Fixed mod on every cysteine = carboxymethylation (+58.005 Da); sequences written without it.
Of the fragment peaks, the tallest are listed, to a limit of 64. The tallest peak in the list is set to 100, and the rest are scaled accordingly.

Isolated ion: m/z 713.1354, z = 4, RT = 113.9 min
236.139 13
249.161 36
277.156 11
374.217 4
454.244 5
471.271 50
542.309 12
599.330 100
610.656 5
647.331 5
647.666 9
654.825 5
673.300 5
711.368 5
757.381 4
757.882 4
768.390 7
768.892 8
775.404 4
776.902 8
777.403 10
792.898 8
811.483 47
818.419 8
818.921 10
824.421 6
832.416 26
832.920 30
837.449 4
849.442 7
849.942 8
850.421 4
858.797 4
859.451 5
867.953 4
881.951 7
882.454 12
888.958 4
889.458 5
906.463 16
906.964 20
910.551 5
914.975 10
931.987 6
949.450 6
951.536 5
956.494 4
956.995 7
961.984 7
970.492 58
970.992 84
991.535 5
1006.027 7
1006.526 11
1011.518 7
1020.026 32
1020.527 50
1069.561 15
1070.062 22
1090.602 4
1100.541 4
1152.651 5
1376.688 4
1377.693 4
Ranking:
1) YLN(+0.98)SFSHVGTGIVHAINQVVLGAPAGAR	medium
Neutral mass: 2848.512 Da
Fragment assignments:
236.139 13 y5++
249.161 36 a2
277.156 11 b2
374.217 4 y4
454.244 5 y5-NH3
471.271 50 y5
542.309 12 y6
599.330 100 y7
610.656 5 ?
647.331 5 b18+++
647.666 9 b18+++ M+1
654.825 5 ?
673.300 5 ?
711.368 5 ?
757.381 4 b14++
757.882 4 b14++ M+1
768.390 7 ?
768.892 8 ?
775.404 4 ?
776.902 8 ?
777.403 10 ?
792.898 8 b15++
811.483 47 y9
818.419 8 ?
818.921 10 ?
824.421 6 ?
832.416 26 ?
832.920 30 ?
837.449 4 ?
849.442 7 b16++
849.942 8 b16++ M+1
850.421 4 ?
858.797 4 ?
859.451 5 ?
867.953 4 ?
881.951 7 ?
882.454 12 ?
888.958 4 ?
889.458 5 ?
906.463 16 b17++
906.964 20 b17++ M+1
910.551 5 y10
914.975 10 ?
931.987 6 ?
949.450 6 b8
951.536 5 ?
956.494 4 ?
956.995 7 ?
961.984 7 b18-NH3++
970.492 58 b18++
970.992 84 b18++ M+1
991.535 5 ?
1006.027 7 ?
1006.526 11 ?
1011.518 7 b19-NH3++
1020.026 32 b19++
1020.527 50 b19++ M+1
1069.561 15 b20++
1070.062 22 b20++ M+1
1090.602 4 ?
1100.541 4 ?
1152.651 5 y12
1376.688 4 b13
1377.693 4 b13 M+1

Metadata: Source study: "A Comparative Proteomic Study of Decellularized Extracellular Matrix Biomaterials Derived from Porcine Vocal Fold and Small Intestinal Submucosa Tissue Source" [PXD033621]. Sample source (organism): Sus scrofa. The sample: material: vocal fold; treatment: decellularized. enzyme=trypsin. Instrument used: Orbitrap Fusion.